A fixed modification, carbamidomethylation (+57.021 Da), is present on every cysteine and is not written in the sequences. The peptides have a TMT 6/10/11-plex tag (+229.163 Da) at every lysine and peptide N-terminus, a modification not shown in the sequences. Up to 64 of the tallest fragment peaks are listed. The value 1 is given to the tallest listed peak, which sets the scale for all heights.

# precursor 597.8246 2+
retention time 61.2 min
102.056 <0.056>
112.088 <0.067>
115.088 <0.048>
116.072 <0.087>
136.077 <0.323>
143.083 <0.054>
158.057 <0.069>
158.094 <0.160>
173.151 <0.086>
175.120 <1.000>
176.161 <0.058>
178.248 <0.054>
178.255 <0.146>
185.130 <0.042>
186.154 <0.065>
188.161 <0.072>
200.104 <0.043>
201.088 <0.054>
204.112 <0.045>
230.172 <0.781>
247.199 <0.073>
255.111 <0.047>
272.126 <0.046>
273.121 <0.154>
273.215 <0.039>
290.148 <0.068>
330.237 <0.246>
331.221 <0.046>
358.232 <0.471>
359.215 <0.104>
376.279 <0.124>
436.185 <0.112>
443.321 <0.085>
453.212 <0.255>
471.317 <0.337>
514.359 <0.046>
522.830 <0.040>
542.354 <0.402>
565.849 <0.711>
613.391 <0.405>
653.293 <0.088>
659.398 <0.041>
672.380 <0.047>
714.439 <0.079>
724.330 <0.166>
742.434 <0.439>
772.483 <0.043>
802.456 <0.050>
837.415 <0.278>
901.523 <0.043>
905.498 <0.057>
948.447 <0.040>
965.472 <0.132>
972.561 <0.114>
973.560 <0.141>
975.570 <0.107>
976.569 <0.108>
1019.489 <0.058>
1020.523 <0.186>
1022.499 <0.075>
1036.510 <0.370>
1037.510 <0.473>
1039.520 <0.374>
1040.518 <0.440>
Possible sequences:
1) QLAAEYDR	0.99
Modifications: only the fixed ones | Monoisotopic mass: 1193.6243 Da | Share of listed intensity explained: 59% | Cleavages seen: 7 of 7 | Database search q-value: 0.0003 | Species: Desulfitobacterium hafniense | Cleavage: one end was not made by the enzyme | Stretches of unproven order: none
Peak labels: 102.056 immonium E, 112.088 immonium R-17, 115.088 internal-AA-28, 136.077 immonium Y, 143.083 internal-AA, 158.094 y1-17, 175.120 y1, 185.130 internal-LA, 201.088 internal-AE, 230.172 tag ion, 272.126 internal-AAE, 273.121 y2-17, 290.148 y2, 330.237 a1, 358.232 b1, 436.185 y3-17, 443.321 a2, 453.212 y3, 471.317 b2, 514.359 a3, 542.354 b3, 613.391 b4, 653.293 y5, 714.439 a5, 724.330 y6, 742.434 b5, 837.415 y7, 905.498 b6, 1020.523 b7

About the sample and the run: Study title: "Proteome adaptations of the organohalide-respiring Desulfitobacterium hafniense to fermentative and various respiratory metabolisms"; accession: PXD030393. Sample source (organism): Desulfitobacterium hafniense DCB-2. The sample: strain: DCB-2; material: cells; extract: OFF-Gel peptide fraction; fraction: 02. Protein digestion was performed with trypsin. The instrument was Orbitrap Fusion Lumos, and the fragmentation method was HCD.